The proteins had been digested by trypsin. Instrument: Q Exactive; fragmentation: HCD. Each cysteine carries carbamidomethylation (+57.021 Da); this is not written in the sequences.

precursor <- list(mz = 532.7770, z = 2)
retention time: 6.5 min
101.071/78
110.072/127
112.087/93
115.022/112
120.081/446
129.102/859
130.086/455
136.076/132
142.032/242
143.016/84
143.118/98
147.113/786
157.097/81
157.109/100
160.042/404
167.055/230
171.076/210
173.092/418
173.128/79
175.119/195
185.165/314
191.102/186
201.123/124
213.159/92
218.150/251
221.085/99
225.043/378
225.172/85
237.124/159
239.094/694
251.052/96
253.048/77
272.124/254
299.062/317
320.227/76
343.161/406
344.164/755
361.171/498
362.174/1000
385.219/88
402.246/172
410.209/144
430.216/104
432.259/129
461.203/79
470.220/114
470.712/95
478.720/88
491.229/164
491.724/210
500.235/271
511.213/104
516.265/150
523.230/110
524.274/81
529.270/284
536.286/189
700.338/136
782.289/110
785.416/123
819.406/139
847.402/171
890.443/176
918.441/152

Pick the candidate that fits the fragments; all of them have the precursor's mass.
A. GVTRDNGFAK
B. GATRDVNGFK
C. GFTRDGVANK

A
How many b and y ions match? 8 for A, 2 for B and 2 for C.

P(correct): 99%
Explained peaks:
147.11,y1
218.15,y2
536.29,y5
157.10,b2
529.27,b5
700.34,b7
847.40,b8
918.44,b9
130.09,y1-NH3
201.12,y2-NH3
890.44,y8-H2O
129.10,a2
819.41,a8
112.09,immonium R-NH3
120.08,immonium F